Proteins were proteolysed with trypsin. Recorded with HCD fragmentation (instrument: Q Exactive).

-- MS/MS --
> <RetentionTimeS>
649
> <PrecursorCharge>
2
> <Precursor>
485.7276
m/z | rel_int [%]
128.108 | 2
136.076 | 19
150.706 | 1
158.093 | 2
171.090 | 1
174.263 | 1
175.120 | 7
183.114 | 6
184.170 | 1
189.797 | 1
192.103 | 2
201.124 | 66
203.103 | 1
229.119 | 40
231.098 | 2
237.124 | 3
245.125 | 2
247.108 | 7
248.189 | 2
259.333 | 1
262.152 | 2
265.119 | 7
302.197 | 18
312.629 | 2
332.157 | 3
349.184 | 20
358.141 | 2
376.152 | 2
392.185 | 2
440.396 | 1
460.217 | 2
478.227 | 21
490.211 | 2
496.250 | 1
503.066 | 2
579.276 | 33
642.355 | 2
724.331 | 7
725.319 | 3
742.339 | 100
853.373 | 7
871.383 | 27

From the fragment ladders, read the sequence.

Precursor m/z 485.7276 at 2+ works out to 969.441 Da neutral mass.

y ladder as read from the C-terminus, with water plus a proton (19.018) as the base:
y1 175.120: +156.102 = R
y2 262.152: +87.032 = S
y3 349.184: +87.032 = S
y4 478.227: +129.043 = E
y5 579.276: +101.049 = T
y6 742.339: +163.063 = Y
y7 871.383: +129.044 = E
MH+ exceeds the last y ion by 99.06, corresponding to V

Stepping through the b ions from the N-terminus, beginning from a proton (1.007):
b2 229.119: +228.112 = a gap that fits D + L/I, or E + V, or M + P (order open)
b3 392.185: +163.066 = Y

The peptide matched here is VEYTESSR; its mass is calculated as 969.440 Da.

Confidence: confident
Peak labels:
136.076	Imm-Y
158.093	y1-NH3
175.120	y1
201.124	a2
203.103	internal-TE-CO
229.119	b2
231.098	internal-TE
237.124	internal-YT-CO
245.125	y2-NH3
247.108	internal-YT-H2O
262.152	y2
265.119	internal-YT
332.157	y3-NH3
349.184	y3
392.185	b3
460.217	y4-H2O
478.227	y4
579.276	y5
724.331	y6-H2O
725.319	y6-NH3
742.339	y6
853.373	y7-H2O
871.383	y7